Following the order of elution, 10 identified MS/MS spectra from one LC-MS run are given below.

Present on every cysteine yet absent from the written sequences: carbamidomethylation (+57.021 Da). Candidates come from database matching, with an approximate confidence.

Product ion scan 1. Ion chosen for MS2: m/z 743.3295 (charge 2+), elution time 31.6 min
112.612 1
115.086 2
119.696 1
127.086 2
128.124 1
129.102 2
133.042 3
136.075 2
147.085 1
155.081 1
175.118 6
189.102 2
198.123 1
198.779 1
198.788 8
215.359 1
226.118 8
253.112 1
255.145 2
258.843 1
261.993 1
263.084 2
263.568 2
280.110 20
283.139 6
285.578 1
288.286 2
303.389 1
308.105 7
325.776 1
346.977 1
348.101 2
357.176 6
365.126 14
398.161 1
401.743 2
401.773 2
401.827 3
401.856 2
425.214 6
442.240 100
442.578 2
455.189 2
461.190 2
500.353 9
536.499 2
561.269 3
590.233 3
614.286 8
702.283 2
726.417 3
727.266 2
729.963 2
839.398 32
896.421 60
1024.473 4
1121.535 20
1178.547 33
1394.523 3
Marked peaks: y1 +R 175.118, y9 1121.535, y9++ 561.269, y10 +G 1178.547, b2 +FC 308.105, b3 +G 365.126, a2 280.110, immonium C(cam) 133.042, immonium Y 136.075
Possible peptides:
1) FCGLGVHDYDFR | high, 90%
Modifications: only the fixed ones
Molecular formula: C67H92N18O19S
Observed mass: 1484.644 Da

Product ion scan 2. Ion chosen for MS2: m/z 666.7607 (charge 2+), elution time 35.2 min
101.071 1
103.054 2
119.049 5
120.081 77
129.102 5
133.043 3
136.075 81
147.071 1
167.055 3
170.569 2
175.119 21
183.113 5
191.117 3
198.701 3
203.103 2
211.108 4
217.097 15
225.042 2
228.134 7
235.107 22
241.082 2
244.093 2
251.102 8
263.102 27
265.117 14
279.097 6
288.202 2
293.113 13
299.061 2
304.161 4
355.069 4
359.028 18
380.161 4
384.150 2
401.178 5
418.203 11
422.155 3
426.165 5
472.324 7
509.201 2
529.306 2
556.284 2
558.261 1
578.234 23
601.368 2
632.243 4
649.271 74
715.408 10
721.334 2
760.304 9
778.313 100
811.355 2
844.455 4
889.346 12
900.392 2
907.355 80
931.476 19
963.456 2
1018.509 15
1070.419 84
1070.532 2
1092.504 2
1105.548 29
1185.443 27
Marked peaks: y1 +R 175.119, y2 +E 304.161, y3 +N 418.203, y4 +C 578.234, y5 +A 649.271, y6 +E 778.313, y7 +E 907.355, y8 +Y 1070.419, y9 +D 1185.443, b2 +FD 263.102, b3 +Y 426.165, y3-NH3 401.178, y5-NH3 632.243, y6-H2O 760.304, y7-H2O 889.346, a2 235.107, int NE 244.093, int DY-CO 251.102, int YE-CO 265.117, int DY 279.097, int YE 293.113, int YEE 422.155, immonium F 120.081, immonium C(cam) 133.043, immonium Y 136.075
Possible peptides:
1) FDYEEACNER | very high, 99%
Modifications: only the fixed ones
Molecular formula: C55H77N15O22S
Observed mass: 1331.507 Da

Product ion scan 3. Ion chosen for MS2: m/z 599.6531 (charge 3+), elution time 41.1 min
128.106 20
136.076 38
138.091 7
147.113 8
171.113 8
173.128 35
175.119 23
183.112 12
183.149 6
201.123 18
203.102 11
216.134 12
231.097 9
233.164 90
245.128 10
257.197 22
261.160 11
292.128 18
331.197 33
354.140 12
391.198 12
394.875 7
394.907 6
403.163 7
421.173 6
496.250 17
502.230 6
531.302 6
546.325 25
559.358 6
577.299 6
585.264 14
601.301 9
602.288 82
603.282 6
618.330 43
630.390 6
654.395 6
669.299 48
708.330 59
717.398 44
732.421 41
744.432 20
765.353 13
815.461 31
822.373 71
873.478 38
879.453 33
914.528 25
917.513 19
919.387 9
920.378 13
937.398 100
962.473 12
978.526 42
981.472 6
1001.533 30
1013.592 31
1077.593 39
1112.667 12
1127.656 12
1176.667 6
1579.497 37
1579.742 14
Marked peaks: y1 +K 147.113, y3 +PS 331.197, y5 +SK 546.325, y7 +SV 732.421, y8 +M(ox) 879.453, y9 +V 978.526, y10 +V 1077.593, y11 +V 1176.667, b2 +VT 201.123, y2-H2O 216.134, y8-CH4SO 815.461, y9-CH4SO 914.528, y10-CH4SO 1013.592, y11-CH4SO 1112.667, b2-H2O 183.112, b10-CH4SO 1001.533, a2 173.128, int SGF 292.128, int SGFV 391.198, int ESGF 421.173
Possible peptides:
1) VTESGFVVVM(ox)SVSKPSK | very high, 99%
Modifications: oxidation on M10
Molecular formula: C79H133N19O26S
Observed mass: 1795.937 Da
Likely co-fragmented peptide: TDHPFAPITVVSNNRK (3+), giving b3 354.140, y5 618.330, b6 669.299, y6 717.398, y8 917.513, y10 1127.656

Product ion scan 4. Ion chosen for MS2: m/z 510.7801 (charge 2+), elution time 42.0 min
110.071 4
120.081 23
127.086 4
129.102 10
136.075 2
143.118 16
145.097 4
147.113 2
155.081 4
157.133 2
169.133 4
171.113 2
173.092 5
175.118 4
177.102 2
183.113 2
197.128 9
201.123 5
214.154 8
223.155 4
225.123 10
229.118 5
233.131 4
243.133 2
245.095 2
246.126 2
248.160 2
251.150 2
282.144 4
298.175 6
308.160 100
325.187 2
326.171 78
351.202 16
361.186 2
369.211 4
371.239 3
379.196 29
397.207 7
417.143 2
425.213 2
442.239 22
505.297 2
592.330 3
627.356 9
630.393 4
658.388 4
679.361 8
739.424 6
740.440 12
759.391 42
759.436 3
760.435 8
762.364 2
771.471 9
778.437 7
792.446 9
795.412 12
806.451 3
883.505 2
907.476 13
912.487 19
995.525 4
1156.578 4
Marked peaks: y1 +K 147.113, y2 +T 248.160, y5 +SGL 505.297, y6 +S 592.330, y7 +S 679.361, y8 +L 792.446, y9 +D 907.476, b2 +ID 229.118, y1-H2O 129.102, a2 201.123
Possible peptides:
1) IDLSSSGLTK | high, 90%
Modifications: none
Molecular formula: C43H77N11O17
Observed mass: 1019.546 Da

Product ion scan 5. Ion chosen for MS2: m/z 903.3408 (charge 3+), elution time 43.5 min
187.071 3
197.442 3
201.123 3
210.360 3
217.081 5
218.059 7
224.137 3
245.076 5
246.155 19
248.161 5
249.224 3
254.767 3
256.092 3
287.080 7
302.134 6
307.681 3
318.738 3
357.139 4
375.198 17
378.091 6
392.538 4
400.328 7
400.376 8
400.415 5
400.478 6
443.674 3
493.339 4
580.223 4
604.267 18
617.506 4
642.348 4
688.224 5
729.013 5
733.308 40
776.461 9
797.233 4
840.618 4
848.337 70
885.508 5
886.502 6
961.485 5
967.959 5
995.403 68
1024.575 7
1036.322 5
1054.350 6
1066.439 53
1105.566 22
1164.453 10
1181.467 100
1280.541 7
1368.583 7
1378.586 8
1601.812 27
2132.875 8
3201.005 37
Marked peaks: y2 +AR 246.155, y3 +E 375.198, y5 +ND 604.267, y6 +E 733.308, y7 +D 848.337, y8 +F 995.403, y9 +A 1066.439, y10 +D 1181.467, y11 +V 1280.541, b2 +GC 218.059, b3 +C 378.091, b7 797.233, b9-H2O 1036.322, int DA 187.071, int TD 217.081, int DE 245.076, int SVD 302.134
Possible peptides:
1) GCCGTTCEQTDASVDAFDENDEAR | very high, 99%
Modifications: only the fixed ones
Molecular formula: C103H158N32O48S3
Observed mass: 2707.001 Da

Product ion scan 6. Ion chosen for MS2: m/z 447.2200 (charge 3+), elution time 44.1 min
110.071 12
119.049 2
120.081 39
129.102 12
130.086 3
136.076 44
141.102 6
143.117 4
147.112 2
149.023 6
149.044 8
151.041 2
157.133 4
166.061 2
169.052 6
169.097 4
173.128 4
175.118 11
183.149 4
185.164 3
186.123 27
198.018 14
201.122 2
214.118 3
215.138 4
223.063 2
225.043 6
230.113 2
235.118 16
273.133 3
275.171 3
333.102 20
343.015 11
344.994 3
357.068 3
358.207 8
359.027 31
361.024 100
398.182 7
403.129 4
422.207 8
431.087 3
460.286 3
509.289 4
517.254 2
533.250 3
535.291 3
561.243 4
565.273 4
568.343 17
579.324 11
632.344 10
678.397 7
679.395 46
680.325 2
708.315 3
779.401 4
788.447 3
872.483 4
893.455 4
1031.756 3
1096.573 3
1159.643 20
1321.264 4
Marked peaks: y1 +K 147.112, y2 +Q 275.171, y3 +M(ox) 422.207, y4 +I 535.291, y5 +P 632.344, b3 +YPH 398.182, b4 +Y 561.243, b5 +F 708.315, b8++ +PIM(ox) 533.250, y1-H2O 129.102, y1-NH3 130.086, y3-CH4SO 358.207, y5-CH4SO 568.343, immonium H 110.071, immonium F 120.081, immonium Y 136.076
Possible peptides:
1) YPHYFPIM(ox)QK | very high, 99%
Modifications: oxidation on M8
Molecular formula: C65H90N14O15S
Observed mass: 1338.638 Da

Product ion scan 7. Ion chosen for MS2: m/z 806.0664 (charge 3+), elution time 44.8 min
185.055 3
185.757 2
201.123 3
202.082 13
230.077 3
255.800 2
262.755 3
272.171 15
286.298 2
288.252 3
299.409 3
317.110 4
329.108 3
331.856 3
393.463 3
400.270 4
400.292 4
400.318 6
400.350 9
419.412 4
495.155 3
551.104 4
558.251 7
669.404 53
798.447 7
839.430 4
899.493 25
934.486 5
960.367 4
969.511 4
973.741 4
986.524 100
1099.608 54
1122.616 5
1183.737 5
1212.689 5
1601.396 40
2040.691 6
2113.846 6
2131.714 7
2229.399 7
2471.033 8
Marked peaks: y2 +PR 272.171, y3 +K 400.270, y6 +PTA 669.404, y7 +E 798.447, y8 +T 899.493, y9 +S 986.524, y10 +I 1099.608, y11 +L 1212.689, b2 +SN 202.082, b3 +D 317.110, b2-NH3 185.055, int SL 201.123, int ND 230.077
Possible peptides:
1) SNDGSSLVTNDNLISTEPTAKPR | high, 90%
Modifications: none
Molecular formula: C99H166N30O40
Observed mass: 2415.177 Da

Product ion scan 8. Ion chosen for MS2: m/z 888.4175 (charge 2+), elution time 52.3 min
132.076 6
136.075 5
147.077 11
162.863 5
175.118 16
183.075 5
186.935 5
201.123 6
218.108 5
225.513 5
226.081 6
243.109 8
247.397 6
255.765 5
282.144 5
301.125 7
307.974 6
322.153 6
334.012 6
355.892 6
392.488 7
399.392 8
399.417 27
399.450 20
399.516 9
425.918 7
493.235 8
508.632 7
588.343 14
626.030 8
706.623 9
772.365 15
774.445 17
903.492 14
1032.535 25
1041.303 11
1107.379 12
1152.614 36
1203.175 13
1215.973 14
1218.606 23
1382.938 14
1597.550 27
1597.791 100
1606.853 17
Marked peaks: y1 +R 175.118, y5 588.343, y7 +SV 774.445, y8 +E 903.492, y9 +E 1032.535, y10 +W 1218.606, b2 +NQ 243.109, b2-NH3 226.081
Possible peptides:
1) NQNSNWEESVTNVVR | very high, 99%
Modifications: none
Molecular formula: C73H114N24O28
Observed mass: 1774.820 Da

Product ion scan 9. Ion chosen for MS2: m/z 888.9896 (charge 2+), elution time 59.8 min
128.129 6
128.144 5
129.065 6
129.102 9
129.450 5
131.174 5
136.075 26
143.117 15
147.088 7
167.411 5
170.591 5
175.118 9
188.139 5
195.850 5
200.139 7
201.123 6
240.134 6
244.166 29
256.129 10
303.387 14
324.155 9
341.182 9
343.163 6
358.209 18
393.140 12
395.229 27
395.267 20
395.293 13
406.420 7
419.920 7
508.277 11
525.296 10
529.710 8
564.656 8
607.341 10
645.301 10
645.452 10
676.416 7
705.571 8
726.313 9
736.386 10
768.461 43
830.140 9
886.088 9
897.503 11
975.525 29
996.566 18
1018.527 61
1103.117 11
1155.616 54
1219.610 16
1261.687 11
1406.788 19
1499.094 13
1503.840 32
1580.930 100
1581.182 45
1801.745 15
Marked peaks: y2 +PK 244.166, y3 +N 358.209, y7 768.461, y8 +E 897.503, y9 +V 996.566, y13 1406.788, y14 +P 1503.840, y1-H2O 129.102, y3-NH3 341.182, b3-H2O 256.129, int PPE 324.155, int PPELA 508.277, int PPELAV 607.341
Possible peptides:
1) SSVPPELAVEPSLINPK | high, 90%
Modifications: none
Molecular formula: C80H133N19O26
Observed mass: 1775.965 Da

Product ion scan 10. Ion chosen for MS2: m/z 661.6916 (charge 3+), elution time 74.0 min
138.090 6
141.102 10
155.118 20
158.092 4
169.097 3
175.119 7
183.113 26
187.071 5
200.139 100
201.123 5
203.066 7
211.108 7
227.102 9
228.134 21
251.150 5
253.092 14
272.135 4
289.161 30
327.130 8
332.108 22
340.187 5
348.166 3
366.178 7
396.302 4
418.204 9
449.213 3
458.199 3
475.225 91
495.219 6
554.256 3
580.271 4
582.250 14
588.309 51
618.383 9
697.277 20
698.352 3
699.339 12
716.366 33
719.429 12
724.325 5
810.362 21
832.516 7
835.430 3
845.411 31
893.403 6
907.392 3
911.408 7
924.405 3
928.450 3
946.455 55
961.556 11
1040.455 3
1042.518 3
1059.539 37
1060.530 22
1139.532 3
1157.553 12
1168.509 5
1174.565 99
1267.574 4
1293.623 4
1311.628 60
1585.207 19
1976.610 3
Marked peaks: y6 618.383, y7 +T 719.429, y8 +L 832.516, y9 +E 961.556, b2 +AD 187.071, b9 810.362, b4-H2O 327.130, b6-H2O 495.219
Possible peptides:
1) ADASAPAPEIVELTSASILK | high, 90%
Modifications: none
Molecular formula: C87H147N21O31
Observed mass: 1982.053 Da
Likely co-fragmented peptide: NLSDEIHDLTEQLGEGGR (3+), giving y1 175.119, b2 228.134, y3 289.161, y4 418.204, y5 475.225, y6 588.309, y7 716.366, y8 845.411, b8 924.405, y9 946.455, y10 1059.539, y11 1174.565, b11 1267.574, y12 1311.628

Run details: Taxonomy: Schistosoma mansoni. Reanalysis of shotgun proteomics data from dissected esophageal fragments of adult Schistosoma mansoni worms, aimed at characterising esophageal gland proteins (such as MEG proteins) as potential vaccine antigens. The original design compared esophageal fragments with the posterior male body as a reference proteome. Digestion of the proteins employed trypsin. The peptides were measured on Q Exactive HF.